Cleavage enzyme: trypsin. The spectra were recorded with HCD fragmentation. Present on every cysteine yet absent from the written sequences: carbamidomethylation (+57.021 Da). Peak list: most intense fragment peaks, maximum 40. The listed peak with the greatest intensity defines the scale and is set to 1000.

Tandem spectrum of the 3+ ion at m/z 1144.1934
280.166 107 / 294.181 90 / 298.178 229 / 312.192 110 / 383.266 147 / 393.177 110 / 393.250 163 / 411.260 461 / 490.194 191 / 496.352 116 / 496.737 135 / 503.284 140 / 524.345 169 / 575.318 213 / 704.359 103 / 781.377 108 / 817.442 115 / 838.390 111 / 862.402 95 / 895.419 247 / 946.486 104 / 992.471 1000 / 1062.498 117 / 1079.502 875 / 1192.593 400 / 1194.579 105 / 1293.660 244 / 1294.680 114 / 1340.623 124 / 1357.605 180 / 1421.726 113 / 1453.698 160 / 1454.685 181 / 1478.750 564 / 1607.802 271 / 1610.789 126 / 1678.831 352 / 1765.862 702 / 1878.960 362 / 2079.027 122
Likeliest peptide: TQYTNTGIDAYEWMFGVNFISPGGYDENLK
Reliability: fairly high, 90%
PTMs: none
Formula: C156H220N36O50S
Calculated monoisotopic mass: 3429.5500 Da
Bond coverage: 10 of 29
Precursor neutral mass: 3429.558 Da
Order not fixed by the main ion series: T1-Y3, T4-E12, W13-V17, N18-F19, Y25-D26, E27-K30
Labelled peaks:
| m/z | ion |
|---|---|
| 503.284 | y4 |
| 781.377 | y6 |
| 838.390 | y7 |
| 895.419 | y8 |
| 992.471 | y9 |
| 496.737 | y9^2 |
| 1079.502 | y10 |
| 1192.593 | y11 |
| 1453.698 | y13 |
| 393.177 | b3 |
| 1357.605 | b12 |
| 862.402 | b8-17 |
| 280.166 | int ISP-18 |
| 298.178 | int ISP |
| 490.194 | int PGGYD |
Further peaks fit a co-eluting peptide: IPTVISAEGQFSLELEGTELR (2+), giving b3 312.192, b4 411.260, b5 524.345, y5 575.318, y6 704.359, y7 817.442, y8 946.486, y12 1421.726, y13 1478.750, y14 1607.802, y15 1678.831, y16 1765.862, y17 1878.960